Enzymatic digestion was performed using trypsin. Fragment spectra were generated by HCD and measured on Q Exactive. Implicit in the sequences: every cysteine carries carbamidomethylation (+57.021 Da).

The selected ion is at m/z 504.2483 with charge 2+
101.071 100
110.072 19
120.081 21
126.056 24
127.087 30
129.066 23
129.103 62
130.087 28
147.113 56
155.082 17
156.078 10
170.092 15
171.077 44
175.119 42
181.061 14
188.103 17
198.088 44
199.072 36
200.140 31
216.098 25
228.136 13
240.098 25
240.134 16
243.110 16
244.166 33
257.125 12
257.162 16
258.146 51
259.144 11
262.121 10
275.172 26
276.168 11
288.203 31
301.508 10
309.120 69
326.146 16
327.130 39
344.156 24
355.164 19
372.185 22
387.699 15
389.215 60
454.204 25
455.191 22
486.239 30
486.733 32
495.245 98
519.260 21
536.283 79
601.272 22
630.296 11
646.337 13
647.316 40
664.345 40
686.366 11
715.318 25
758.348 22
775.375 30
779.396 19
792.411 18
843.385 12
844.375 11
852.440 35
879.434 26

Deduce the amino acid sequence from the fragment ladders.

The precursor's neutral mass is 1006.482 Da, given m/z 504.2483 and charge 2+.

y ions: C-terminus first, starting mass water plus a proton (19.018):
y1 147.113: +128.095 = K
y2 275.172: +128.059 = Q
y3 389.215: +114.043 = N
y4 536.283: +147.068 = F
y5 664.345: +128.062 = Q
y6 792.411: +128.066 = Q
y7 879.434: +87.023 = S
MH+ minus the last y ion: 128.06 = Q

We read the b series from the N-terminus, starting from a proton (1.007):
b2 216.098: +215.091 = a gap that may be N + T, or Q + S (this step gives no order)
b3 344.156: +128.058 = Q

The matching sequence is QSQQFNQK, which has a calculated mass of 1006.483 Da.

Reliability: secure
Peak annotations: 101.071 -> a(1), 495.245 -> precursor-H2O++, 536.283 -> y(4), 129.103 -> y(1)-H2O, 389.215 -> y(3), 147.113 -> y(1), 258.146 -> y(2)-NH3, 198.088 -> b(2)-H2O, 664.345 -> y(5), 647.316 -> y(5)-NH3, 327.130 -> b(3)-NH3, 199.072 -> b(2)-NH3, 775.375 -> y(6)-NH3, 130.087 -> y(1)-NH3, 275.172 -> y(2), 879.434 -> y(7), 715.318 -> b(6)-H2O, 454.204 -> b(4)-H2O, 216.098 -> b(2), 344.156 -> b(3), 455.191 -> b(4)-NH3, 372.185 -> y(3)-NH3, 601.272 -> b(5)-H2O, 120.081 -> Imm-F, 519.260 -> y(4)-NH3, 792.411 -> y(6), 188.103 -> a(2), 257.162 -> y(2)-H2O, 243.110 -> internal-NQ, 326.146 -> b(3)-H2O, 843.385 -> b(7)-H2O, 257.125 -> internal-QQ, 262.121 -> internal-FN